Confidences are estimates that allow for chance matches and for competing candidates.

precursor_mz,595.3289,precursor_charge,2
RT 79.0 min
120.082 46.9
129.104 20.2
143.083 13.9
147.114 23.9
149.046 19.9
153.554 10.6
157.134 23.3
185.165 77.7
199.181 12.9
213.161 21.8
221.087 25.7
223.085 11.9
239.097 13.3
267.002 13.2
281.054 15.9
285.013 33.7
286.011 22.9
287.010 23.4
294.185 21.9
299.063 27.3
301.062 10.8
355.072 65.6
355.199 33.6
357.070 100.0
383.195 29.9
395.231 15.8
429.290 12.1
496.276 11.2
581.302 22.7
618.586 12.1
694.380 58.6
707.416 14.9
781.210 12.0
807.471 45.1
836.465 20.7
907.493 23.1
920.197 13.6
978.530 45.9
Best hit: [-17.0265]-QSAIILADTFK (secure)
Elemental formula: C55H88N12O17 | Theoretical neutral mass: 1188.6390 Da | Precursor error: +3.5 ppm | Matched intensity: 32% | Backbone bonds with an ion: 6 of 10 | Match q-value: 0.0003 | Source protein: MIOREX complex component 2 (COQ11, Q05892) | Residues: 130-140
Fragment ions: 694.380 is y(6), 120.082 is F immonium, 807.471 is y(7), 355.199 is a(4), 383.195 is b(4), 147.114 is y(1), 581.302 is y(5), 294.185 is y(2), 129.104 is y(1)-H2O, 395.231 is y(3), 496.276 is b(5)

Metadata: The sample was taken from Saccharomyces cerevisiae. Recorded for this sample: material: mitochondria; genotype: fmp40 deletion; method: Orbitrap Exploris 480, DDA positive mode. Enzyme used for proteolysis: trypsin. Fragmented by HCD.